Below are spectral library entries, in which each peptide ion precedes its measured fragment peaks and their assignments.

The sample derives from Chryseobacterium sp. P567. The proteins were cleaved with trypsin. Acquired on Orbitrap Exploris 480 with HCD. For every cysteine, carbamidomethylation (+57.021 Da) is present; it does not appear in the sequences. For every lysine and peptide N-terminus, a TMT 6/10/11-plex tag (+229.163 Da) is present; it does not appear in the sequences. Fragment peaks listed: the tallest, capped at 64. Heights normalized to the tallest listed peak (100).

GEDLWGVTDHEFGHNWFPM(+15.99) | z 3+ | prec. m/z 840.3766
110.071 40 H immonium
120.081 19 F immonium
136.076 17
159.092 24 W immonium
166.053 27 y1+
175.119 5
183.149 6
199.108 27 y2-CH4SO+
202.077 36
211.144 5
212.103 5
230.170 29 cleaved tag
237.196 11
263.106 100 y2+
276.134 5
343.254 5
376.275 21
407.237 7
410.174 5 y3+
442.755 9
470.750 6
504.334 7
531.260 27 b3+
555.802 6
594.956 6
615.328 6
617.417 5
620.397 21
642.236 5
642.295 6
644.344 14 b4+
676.811 8
691.362 6
712.326 9
714.398 9
721.366 5
728.430 5
734.847 8 b11++
735.351 9 b11++ isotope
750.398 8
785.863 6
808.882 5
810.498 8
813.466 7
827.554 12
830.421 8 b5+
836.894 9 b13++
837.394 16 b13++ isotope
868.009 8
884.505 8
887.444 15 b6+
891.423 5
891.924 11
905.926 10
929.566 9
948.947 6
953.936 5 b15-NH3++
962.943 21
986.512 7 b7+
1041.986 5
1045.563 5
1046.524 8
1202.590 12 b9+
1203.592 15 b9+ isotope
Chance of being right: 90%

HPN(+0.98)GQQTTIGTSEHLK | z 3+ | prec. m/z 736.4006
110.071 27 H immonium
175.119 5
175.156 4
185.092 5
202.078 100
202.090 5
230.170 42 cleaved tag
313.713 16 y3++
327.182 6
331.254 7
339.235 11 a1+
367.229 60 b1+
368.700 9
376.276 52 y1+
382.697 17 b5++
391.212 10
421.749 7 y5++
432.730 11
446.728 32 b6++
475.237 4
479.731 4
488.246 24 b7-H2O++
489.360 45 y2+
497.250 14 b7++
500.782 6 y7++
506.812 5
516.756 10
521.253 7
526.223 4 PN(+0.98)GQQ internal
529.764 31
530.757 4
538.770 27 b8-H2O++
547.774 10 b8++
557.828 5
579.308 18 b3+
587.425 5
591.357 6
591.860 12
626.418 29 y3+
627.370 4
636.332 5 b4+
691.897 5
714.879 5
724.723 5
727.889 7
728.381 9
730.729 7 precursor-NH3+++
755.461 16 y4+
764.390 21 b5+
842.493 19 y5+
892.443 8 b6+
912.467 5 y15-NH3++
920.979 4 y15++
921.480 12
943.543 9 y6+
1000.562 47 y7+
1076.526 7 b8-H2O+
1094.534 7 b8+
1113.642 12 y8+
1164.724 6
1214.689 6 y9+
1215.685 9 y9+ isotope
1316.671 8
1581.766 5 b13+
Chance of being right: 98%

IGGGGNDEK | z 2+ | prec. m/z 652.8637
110.071 5
132.202 2
155.126 3
159.855 2
173.150 12
175.156 3
182.557 3
198.078 3
202.078 84
218.521 2
229.167 3
230.170 95 cleaved tag
240.040 3
248.180 5
303.848 3
315.259 25 a1+
343.254 29 b1+
376.276 28 y1+
400.277 7 b2+
429.302 3 a3+
457.298 5 b3+
487.305 3 y2-H2O+
505.318 42 y2+
510.567 2
514.317 4 b4+
575.802 2
620.347 5 y3+
621.343 5
643.858 13 precursor-H2O++
685.379 3 b6+
734.379 7
791.410 4 y5+
800.409 24 b7+
807.353 3
808.349 6
848.431 5 y6+
901.474 3
905.450 5 y7+
929.449 8 b8+
947.461 12
962.473 56 y8+
1075.559 18
1130.582 6
1132.577 10
1146.598 5
1147.595 19
1148.592 45
1149.602 52
1149.757 4
1150.601 100
1164.700 5
Chance of being right: 99%

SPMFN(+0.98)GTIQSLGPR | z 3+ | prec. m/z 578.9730
110.071 4
113.071 4
120.081 86 F immonium
136.076 5
169.134 4
175.119 9 y1+
187.144 6
193.634 19
198.087 5
202.078 29
226.155 5
228.098 5
230.170 20 cleaved tag
242.150 5 IQ internal
255.145 13 y2-NH3+
256.093 6
263.103 15 FN(+0.98) internal
272.172 7 y2+
289.208 4 a1+
311.170 4
312.167 19 y3-NH3+
317.202 35 b1+
320.183 10 y6-H2O++
329.194 35 y3+
376.276 10
384.244 7
393.234 7
402.255 3
403.258 4
414.255 4 b2+
425.251 4 y4-NH3+
442.278 18 y4+
451.227 4
474.231 4
507.767 9
516.772 11
517.305 19 a3+
529.309 56 y5+
544.289 4
545.296 100 b3+
550.326 8
551.314 3
572.362 8
639.358 12 y6-H2O+
640.342 20 y6-NH3+
657.368 94 y6+
664.368 12 a4+
692.364 28 b4+
770.451 31 y7+
807.390 34 b5+
818.404 4
864.412 29 b6+
871.500 6 y8+
910.511 5 y9-H2O+
919.453 4
921.434 8
928.519 13 y9+
929.436 4
937.464 13 a7+
947.449 33 b7-H2O+
965.459 25 b7+
972.520 10
1025.537 5 y10-H2O+
1043.546 7 y10+
Chance of being right: 99%